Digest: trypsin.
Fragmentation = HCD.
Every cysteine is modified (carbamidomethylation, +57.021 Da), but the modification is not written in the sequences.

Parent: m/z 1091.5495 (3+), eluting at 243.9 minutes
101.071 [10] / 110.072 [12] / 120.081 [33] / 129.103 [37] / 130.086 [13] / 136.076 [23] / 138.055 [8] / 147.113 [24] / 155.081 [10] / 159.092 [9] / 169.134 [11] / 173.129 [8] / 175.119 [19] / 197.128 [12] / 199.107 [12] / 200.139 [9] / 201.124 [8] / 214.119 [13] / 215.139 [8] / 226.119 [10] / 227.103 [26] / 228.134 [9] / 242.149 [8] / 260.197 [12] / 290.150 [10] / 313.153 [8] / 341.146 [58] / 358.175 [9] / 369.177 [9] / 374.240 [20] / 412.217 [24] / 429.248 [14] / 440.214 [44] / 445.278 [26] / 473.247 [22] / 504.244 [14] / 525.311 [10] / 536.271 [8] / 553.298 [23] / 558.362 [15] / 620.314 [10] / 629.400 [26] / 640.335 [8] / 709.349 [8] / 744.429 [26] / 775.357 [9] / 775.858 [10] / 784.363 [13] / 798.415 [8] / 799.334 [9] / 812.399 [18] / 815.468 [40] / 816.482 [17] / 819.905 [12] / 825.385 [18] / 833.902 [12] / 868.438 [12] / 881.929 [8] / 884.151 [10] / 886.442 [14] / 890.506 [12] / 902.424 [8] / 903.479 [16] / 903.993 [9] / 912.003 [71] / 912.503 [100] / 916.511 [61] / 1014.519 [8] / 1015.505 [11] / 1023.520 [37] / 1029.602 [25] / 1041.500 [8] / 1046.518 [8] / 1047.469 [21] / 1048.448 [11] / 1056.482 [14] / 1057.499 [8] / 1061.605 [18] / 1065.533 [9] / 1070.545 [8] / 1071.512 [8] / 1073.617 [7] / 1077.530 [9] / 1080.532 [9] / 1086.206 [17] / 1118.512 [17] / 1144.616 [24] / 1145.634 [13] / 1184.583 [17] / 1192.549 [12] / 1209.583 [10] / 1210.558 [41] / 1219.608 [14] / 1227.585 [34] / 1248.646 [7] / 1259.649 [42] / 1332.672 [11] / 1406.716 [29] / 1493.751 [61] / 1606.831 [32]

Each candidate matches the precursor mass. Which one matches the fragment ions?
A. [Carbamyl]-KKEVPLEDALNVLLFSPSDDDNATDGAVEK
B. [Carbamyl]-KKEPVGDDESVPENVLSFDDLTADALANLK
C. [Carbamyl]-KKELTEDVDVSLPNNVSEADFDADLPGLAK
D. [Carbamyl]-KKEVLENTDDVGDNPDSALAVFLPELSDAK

(B)
How many b and y ions does each candidate match? 2 for A, 20 for B, 2 for C and 2 for D.

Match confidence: 0.99
Marked peaks:
* 120.081 = immonium F
* 129.103 = y1-H2O
* 130.086 = y1-NH3
* 147.113 = y1
* 169.134 = PV-CO internal
* 173.129 = LS-CO internal
* 197.128 = PV internal
* 199.107 = EP-CO internal
* 200.139 = NL-CO internal
* 201.124 = LS internal
* 214.119 = NV internal
* 215.139 = LT internal
* 227.103 = EP internal
* 228.134 = NL internal
* 260.197 = y2
* 341.146 = PEN internal
* 369.177 = PVGD internal
* 374.240 = y3
* 412.217 = b3-NH3
* 429.248 = b3
* 440.214 = VPEN internal
* 445.278 = y4
* 553.298 = PENVL internal
* 558.362 = y5
* 629.400 = y6
* 640.335 = PENVLS internal
* 744.429 = y7
* 775.357 = b14-H2O²⁺
* 775.858 = b14-NH3²⁺
* 784.363 = b14²⁺
* 815.468 = y8
* 825.385 = b15-NH3²⁺
* 833.902 = b15²⁺
* 881.929 = b16-NH3²⁺
* 916.511 = y9
* 1014.519 = y19-H2O²⁺
* 1023.520 = y19²⁺
* 1029.602 = y10
* 1056.482 = b19-NH3²⁺
* 1144.616 = y11
* 1209.583 = b11-H2O
* 1210.558 = b11-NH3
* 1227.585 = b11
* 1259.649 = y12
* 1406.716 = y13
* 1493.751 = y14
* 1606.831 = y15